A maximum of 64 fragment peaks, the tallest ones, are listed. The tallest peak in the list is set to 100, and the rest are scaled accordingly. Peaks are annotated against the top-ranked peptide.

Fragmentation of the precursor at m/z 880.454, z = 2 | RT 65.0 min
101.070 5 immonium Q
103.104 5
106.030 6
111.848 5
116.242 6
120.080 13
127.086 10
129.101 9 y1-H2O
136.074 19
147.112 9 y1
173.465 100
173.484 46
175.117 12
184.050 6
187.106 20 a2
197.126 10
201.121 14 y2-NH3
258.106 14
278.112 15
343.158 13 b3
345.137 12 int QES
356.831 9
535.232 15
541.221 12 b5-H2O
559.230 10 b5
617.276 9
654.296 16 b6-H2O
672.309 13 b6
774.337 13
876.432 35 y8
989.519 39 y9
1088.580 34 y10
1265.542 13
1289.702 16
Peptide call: DVQESLVISNEVQTAK - probable
Mods: none | Chemical formula: C74H126N20O29 | Calculated mass: 1758.9000 Da | Share of listed intensity explained: 42% | Bonds covered: 6 of 15 | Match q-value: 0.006 | Measured neutral mass: 1758.893 Da

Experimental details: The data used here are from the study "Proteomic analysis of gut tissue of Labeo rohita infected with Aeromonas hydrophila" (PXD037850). Sample from Labeo rohita. Sample conditions: material: intestine tissue; treatment: vehicle (PBS injection); time: 48 hours post infection. The proteins had been digested by trypsin. Peptides were fragmented with HCD and the spectra were recorded on Orbitrap Fusion.